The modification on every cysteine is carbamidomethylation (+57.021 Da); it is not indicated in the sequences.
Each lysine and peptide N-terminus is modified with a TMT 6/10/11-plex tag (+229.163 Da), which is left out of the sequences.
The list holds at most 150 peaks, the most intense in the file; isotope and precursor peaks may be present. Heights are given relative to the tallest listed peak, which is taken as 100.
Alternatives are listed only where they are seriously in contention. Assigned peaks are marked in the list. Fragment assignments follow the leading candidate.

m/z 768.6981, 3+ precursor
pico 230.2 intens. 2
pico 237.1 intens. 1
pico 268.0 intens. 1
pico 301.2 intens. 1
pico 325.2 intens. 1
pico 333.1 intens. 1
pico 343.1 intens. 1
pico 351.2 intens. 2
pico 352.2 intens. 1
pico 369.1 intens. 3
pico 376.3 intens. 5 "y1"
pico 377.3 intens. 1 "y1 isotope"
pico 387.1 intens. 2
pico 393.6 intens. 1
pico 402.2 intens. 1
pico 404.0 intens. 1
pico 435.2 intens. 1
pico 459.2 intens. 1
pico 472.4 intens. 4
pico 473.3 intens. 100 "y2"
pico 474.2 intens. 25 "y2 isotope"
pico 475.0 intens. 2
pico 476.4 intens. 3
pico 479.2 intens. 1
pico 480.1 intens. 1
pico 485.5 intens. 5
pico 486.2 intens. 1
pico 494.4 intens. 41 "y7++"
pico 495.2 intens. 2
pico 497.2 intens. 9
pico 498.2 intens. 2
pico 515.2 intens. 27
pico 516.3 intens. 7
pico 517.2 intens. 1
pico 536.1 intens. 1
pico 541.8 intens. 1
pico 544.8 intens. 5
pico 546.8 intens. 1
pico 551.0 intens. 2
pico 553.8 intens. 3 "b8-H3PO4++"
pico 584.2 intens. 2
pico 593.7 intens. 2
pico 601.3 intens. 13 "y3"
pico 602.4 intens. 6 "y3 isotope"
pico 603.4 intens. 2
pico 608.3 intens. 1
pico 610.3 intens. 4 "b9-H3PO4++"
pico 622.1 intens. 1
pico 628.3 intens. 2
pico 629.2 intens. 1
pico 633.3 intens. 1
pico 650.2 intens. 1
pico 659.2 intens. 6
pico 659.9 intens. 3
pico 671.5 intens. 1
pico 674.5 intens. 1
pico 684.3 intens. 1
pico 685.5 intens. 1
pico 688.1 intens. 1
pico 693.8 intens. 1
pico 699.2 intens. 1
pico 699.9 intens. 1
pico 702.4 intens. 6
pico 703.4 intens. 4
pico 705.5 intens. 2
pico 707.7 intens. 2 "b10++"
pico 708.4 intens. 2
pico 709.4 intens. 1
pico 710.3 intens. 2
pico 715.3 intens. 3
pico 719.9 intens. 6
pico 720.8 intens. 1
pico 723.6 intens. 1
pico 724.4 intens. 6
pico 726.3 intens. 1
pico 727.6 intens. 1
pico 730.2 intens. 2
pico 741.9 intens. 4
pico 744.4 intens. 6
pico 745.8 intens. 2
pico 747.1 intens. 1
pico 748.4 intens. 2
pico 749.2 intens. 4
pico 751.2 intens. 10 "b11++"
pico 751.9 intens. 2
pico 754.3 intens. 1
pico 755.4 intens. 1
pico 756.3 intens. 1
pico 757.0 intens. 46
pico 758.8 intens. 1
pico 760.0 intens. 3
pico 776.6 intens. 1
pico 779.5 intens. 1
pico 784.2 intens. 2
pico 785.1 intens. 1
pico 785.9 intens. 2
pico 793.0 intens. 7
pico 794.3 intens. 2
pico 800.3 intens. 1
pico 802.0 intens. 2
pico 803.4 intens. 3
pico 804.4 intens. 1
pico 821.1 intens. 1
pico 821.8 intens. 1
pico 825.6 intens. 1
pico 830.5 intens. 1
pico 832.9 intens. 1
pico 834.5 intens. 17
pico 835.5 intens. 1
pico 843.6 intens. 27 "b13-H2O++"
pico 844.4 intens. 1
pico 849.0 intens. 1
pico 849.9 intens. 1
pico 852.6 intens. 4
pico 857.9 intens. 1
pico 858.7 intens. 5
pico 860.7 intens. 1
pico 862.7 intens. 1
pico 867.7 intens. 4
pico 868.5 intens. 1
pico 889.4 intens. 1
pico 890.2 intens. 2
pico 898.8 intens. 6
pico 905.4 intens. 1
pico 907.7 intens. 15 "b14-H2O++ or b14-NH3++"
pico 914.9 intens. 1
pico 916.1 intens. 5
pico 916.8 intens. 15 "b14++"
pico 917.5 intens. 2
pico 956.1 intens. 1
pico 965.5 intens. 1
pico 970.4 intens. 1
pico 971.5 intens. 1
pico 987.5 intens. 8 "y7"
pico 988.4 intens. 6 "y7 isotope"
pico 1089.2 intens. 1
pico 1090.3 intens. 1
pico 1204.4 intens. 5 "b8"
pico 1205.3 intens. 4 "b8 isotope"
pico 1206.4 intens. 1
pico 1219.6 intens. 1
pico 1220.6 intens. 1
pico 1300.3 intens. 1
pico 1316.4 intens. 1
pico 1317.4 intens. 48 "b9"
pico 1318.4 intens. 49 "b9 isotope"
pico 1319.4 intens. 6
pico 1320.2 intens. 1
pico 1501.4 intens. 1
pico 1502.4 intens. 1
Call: TQSSS[Phospho]CEDLPSTTQPK [unlikely]; or TQSS[Phospho]SCEDLPSTTQPK [unlikely]; or TQS[Phospho]SSCEDLPSTTQPK [unlikely]
The peaks do not settle the modification site.
Precursor neutral mass: 2303.072 Da

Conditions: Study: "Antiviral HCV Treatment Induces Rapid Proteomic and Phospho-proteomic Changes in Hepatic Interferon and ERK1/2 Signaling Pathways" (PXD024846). In terms of species, the sample is from Homo sapiens. Sample details: material: liver biopsy; clinical group: chronic hepatitis C virus infection; treatment: before and after direct-acting antiviral therapy mixed in TMT plex. Mass spectrometer used: Orbitrap Fusion. Low-resolution MS/MS; allow 0.5 m/z on fragment masses.